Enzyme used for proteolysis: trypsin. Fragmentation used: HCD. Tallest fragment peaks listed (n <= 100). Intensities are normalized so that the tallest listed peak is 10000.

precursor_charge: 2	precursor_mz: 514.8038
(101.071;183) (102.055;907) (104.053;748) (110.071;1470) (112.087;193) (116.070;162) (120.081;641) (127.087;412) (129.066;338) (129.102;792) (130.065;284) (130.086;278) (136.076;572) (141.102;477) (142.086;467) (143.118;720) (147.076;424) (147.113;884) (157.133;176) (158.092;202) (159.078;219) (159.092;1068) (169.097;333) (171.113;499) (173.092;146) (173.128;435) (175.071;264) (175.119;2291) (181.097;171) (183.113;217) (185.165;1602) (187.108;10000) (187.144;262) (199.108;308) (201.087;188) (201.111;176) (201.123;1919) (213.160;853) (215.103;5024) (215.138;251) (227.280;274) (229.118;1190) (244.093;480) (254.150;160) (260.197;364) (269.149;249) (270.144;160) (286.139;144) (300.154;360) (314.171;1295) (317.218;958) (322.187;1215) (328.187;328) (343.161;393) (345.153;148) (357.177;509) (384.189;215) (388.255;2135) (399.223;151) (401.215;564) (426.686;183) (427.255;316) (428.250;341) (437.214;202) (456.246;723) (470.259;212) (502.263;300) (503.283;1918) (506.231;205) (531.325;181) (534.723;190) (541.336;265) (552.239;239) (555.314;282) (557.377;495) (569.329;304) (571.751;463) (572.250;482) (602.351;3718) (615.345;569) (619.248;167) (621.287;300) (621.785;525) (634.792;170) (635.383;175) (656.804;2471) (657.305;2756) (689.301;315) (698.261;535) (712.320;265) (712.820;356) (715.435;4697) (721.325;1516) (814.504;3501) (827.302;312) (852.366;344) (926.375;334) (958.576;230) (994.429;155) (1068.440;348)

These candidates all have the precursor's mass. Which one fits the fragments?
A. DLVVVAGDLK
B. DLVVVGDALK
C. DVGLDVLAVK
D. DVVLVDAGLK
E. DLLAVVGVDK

Selected: D, DVVLVDAGLK.

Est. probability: 99%
Marked peaks: int. AG-CO = 101.071 | int. AG = 129.066 | y1-H2O = 129.102 | y1-NH3 = 130.086 | int. GL-CO = 143.118 | y1 = 147.113 | int. GL = 171.113 | int. VL-CO = 185.165 | a2 = 187.108 | int. VL = 213.160 | b2 = 215.103 | int. DAG = 244.093 | y2 = 260.197 | int. VDA = 286.139 | b3 = 314.171 | y3 = 317.218 | int. LVD = 328.187 | int. VDAG = 343.161 | int. DAGL = 357.177 | y4 = 388.255 | int. LVDA = 399.223 | b4 = 427.255 | y5 = 503.283 | y6 = 602.351 | y7 = 715.435 | y8 = 814.504